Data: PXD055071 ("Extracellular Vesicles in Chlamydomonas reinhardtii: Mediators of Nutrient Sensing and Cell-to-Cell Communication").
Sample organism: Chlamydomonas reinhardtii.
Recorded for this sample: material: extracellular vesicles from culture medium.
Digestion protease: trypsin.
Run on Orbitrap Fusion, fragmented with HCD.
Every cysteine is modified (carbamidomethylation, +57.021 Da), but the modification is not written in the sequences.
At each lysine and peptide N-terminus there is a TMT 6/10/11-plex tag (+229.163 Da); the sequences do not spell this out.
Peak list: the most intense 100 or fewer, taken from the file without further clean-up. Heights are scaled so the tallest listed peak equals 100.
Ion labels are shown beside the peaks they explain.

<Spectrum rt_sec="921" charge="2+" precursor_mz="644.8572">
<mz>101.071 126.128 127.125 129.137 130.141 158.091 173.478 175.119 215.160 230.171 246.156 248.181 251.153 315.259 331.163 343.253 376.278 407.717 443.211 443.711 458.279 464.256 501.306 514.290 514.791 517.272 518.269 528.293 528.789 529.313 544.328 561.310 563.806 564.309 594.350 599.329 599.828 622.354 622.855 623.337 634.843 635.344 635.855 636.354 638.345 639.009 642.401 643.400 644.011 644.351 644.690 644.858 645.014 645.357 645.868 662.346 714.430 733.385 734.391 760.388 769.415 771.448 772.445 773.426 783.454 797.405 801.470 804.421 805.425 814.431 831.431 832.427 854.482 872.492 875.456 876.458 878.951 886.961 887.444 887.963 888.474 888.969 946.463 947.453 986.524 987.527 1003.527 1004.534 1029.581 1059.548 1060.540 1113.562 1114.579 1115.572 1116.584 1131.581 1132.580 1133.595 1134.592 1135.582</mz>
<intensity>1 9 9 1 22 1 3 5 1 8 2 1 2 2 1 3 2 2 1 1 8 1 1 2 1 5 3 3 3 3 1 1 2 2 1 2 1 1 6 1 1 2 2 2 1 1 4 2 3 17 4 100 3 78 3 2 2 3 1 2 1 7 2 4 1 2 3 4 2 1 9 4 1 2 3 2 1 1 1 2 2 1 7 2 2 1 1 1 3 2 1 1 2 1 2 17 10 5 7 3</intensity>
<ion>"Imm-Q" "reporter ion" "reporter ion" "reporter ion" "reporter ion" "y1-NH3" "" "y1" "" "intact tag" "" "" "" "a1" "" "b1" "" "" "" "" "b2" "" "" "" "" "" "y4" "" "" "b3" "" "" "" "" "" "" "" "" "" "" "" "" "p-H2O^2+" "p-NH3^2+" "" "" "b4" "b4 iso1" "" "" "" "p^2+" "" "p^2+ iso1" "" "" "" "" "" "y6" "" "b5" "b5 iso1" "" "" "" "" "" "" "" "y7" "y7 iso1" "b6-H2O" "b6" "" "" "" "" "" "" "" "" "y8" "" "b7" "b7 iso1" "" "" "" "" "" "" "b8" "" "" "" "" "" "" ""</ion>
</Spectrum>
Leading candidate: IDALETNQR (99%)
Mods: only the fixed ones
Chemical formula: C51[13C]4H94N15[15N]O19
Calculated mass: 1287.6986 Da
Cleavages seen: 8 of 8
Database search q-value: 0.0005
Probably mixed in: RDPSELQAAATSVEAR, 3+, precursor 644.01. Ions: 246.156 = y2; 662.346 = y6; 733.385 = y7; 804.421 = y8; 875.456 = y9